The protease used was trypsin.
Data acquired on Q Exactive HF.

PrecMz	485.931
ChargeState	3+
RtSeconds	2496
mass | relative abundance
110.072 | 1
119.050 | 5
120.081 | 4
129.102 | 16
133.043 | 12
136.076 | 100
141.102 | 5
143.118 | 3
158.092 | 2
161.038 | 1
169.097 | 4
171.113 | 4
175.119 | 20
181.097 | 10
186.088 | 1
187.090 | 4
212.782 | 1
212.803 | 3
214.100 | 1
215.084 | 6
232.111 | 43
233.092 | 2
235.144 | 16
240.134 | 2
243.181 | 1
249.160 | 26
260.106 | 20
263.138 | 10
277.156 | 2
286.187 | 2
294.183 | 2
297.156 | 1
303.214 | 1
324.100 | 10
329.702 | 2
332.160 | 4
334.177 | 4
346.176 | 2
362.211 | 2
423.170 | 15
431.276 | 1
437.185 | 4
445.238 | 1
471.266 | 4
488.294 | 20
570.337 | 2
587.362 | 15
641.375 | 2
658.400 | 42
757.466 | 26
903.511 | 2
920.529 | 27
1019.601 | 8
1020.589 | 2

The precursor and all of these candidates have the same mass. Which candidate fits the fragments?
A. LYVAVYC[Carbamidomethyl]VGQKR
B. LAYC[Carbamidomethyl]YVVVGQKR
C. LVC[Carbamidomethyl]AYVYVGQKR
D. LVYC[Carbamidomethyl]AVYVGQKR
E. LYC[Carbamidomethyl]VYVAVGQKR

(E)

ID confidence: very strong
Assigned peaks: imm C(cam) (133.043), imm Y (136.076), VA-CO internal (143.118), y1-NH3 (158.092), VA internal (171.113), y1 (175.119), GQ internal (186.088), C[Carbamidomethyl]V-CO internal (232.111), VY-CO internal (235.144), a2 (249.160), C[Carbamidomethyl]V internal (260.106), VY internal (263.138), b2 (277.156), y2-NH3 (286.187), y5²⁺ (294.183), y2 (303.214), YC[Carbamidomethyl] internal (324.100), y6²⁺ (329.702), YVA internal (334.177), VYV internal (362.211), YC[Carbamidomethyl]V internal (423.170), y3 (431.276), b3 (437.185), y4-NH3 (471.266), y4 (488.294), y5-NH3 (570.337), y5 (587.362), y6-NH3 (641.375), y6 (658.400), y7 (757.466), y8-NH3 (903.511), y8 (920.529), y9 (1019.601)